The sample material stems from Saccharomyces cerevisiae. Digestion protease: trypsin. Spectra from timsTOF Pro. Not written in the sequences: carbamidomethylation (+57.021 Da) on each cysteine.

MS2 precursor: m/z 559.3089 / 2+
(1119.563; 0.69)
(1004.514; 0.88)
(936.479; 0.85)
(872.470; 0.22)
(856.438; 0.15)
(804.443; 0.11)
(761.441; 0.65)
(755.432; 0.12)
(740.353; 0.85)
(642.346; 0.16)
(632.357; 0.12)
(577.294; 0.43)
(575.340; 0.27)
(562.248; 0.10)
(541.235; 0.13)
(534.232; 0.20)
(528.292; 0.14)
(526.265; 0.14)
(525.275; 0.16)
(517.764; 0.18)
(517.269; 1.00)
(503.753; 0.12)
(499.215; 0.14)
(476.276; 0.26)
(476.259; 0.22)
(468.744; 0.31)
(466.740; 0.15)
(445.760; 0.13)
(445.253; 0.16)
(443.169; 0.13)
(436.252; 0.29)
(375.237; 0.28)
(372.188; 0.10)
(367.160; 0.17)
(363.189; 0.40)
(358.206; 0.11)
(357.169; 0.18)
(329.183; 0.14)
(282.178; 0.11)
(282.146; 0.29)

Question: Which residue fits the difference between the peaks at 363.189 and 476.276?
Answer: A residue mass of 113.084, that of leucine or isoleucine (L/I), matches the observed gap of 113.087.

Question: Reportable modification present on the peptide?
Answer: Nope.

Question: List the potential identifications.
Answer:
1. IDQSVVISEK (0.99)

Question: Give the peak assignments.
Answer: 329.183 -> a3, 363.189 -> y3, 436.252 -> y8-H2O²⁺, 445.253 -> y8²⁺, 476.276 -> y4, 525.275 -> b5-H2O, 575.340 -> y5, 642.346 -> b6, 755.432 -> b7, 761.441 -> y7, 872.470 -> y8-NH3, 1004.514 -> y9

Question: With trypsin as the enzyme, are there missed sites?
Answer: No missed cleavages.

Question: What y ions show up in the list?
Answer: y3, y4, y5, y7, y8 and y9.